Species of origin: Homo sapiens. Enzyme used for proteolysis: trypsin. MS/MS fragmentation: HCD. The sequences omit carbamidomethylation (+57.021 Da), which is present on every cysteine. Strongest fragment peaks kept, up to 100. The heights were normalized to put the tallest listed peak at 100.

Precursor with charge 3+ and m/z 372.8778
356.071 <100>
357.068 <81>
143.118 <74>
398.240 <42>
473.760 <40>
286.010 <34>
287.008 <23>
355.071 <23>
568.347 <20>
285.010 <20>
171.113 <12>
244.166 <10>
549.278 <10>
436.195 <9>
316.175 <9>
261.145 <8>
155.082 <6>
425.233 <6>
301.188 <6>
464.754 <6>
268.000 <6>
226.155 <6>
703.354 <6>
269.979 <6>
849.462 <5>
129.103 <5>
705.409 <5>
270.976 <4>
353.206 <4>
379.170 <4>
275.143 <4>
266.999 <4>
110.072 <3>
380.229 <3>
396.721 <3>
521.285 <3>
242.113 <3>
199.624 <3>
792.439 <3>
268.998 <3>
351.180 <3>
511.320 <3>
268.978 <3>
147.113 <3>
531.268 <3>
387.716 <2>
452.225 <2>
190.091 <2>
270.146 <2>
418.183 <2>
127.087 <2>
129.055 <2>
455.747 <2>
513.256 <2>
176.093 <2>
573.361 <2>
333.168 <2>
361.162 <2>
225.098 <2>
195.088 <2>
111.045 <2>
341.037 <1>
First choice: GIPGSHGLPGPK
Conf.: confident
Elemental formula: C50H81N15O14 | Error: +2.5 ppm | Intensity explained: 48% | Cleavages seen: 10 of 11 | Order not fixed by the main ion series: G1-I2
Peak assignments:
  143.118 a2
  398.240 y4
  473.760 y10++
  568.347 y6
  171.113 b2
  244.166 y2
  549.278 b6
  436.195 internal PGSHG
  316.175 y10+++
  155.082 internal PG
  425.233 y9++
  301.188 y3
  464.754 y10-H2O++
  226.155 y2-H2O
  849.462 y9
  129.103 y1-H2O
  705.409 y7
  353.206 y7++
  379.170 internal PGSH
  275.143 b6++
  110.072 immonium H
  380.229 y4-H2O
  396.721 y8++
  521.285 a6
  242.113 internal PGS
  199.624 y4++
  792.439 y8
  511.320 y5
  147.113 y1
  531.268 b6-H2O
  387.716 y8-H2O++
  127.087 internal PG-CO
  225.098 internal SH
  195.088 internal HG